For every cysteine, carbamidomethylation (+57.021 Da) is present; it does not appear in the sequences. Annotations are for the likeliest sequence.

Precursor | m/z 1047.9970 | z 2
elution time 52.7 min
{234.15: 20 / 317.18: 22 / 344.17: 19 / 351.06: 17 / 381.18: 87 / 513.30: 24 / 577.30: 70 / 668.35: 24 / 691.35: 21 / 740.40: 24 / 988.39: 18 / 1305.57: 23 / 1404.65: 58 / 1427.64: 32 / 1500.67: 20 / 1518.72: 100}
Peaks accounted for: {"y2": 234.15, "y3": 381.18, "y5": 577.30, "y6": 691.35, "y12": 1427.64, "b6": 668.35, "b11": 1305.57, "b12": 1404.65, "y3-CH4SO": 317.18, "y5-CH4SO": 513.30, "b13-H2O": 1500.67}
Putative peptide: LNFGVHSEEYEVNPVM(+15.99)SK
Reliability: 0.90
Alternative assignments: none in contention
Mods: oxidation on M16
Precursor error: +3.2 ppm
Share of listed intensity explained: 69%
Bonds covered: 6 of 17
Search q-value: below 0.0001

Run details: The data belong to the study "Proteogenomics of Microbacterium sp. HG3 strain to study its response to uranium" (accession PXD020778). The sample was prepared from Microbacterium sp. Sample conditions: strain: HG3. Enzyme: trypsin. Run on Q Exactive HF.